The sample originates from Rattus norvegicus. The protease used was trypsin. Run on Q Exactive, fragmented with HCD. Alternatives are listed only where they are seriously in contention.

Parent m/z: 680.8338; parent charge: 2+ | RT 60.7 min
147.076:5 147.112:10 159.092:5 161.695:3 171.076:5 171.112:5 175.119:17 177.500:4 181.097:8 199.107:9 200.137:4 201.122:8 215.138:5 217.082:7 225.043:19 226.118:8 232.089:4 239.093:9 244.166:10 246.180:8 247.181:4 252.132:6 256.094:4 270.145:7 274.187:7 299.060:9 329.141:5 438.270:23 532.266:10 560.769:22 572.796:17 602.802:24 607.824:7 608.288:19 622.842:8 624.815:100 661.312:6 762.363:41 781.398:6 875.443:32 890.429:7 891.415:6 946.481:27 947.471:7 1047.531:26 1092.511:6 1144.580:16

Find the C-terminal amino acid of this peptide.
R, arginine.

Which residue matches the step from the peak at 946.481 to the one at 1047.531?
The gap equals 101.050 and corresponds to threonine (T), which has a residue mass of 101.048.

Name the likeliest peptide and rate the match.
TDPTALTEEEVR (confidence 99%)

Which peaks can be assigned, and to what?
175.119	y1
274.187	y2
532.266	y4
661.312	y5
762.363	y6
875.443	y7
946.481	y8
1047.531	y9
1144.580	y10
572.796	y10²⁺
217.082	b2
252.132	internal PTA-H2O
270.145	internal PTA

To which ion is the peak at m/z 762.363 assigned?
The peak at m/z 762.363 is assigned to y6, which represents the last 6 residues (TEEEVR), charge 1+.

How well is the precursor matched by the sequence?
By calculation the m/z is 680.8332, which means an error of +0.9 ppm.

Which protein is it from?
Monofunctional C1-tetrahydrofolate synthase, mitochondrial (Mthfd1l, B2GUZ3), residues 547 to 558.

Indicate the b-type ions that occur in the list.
b2.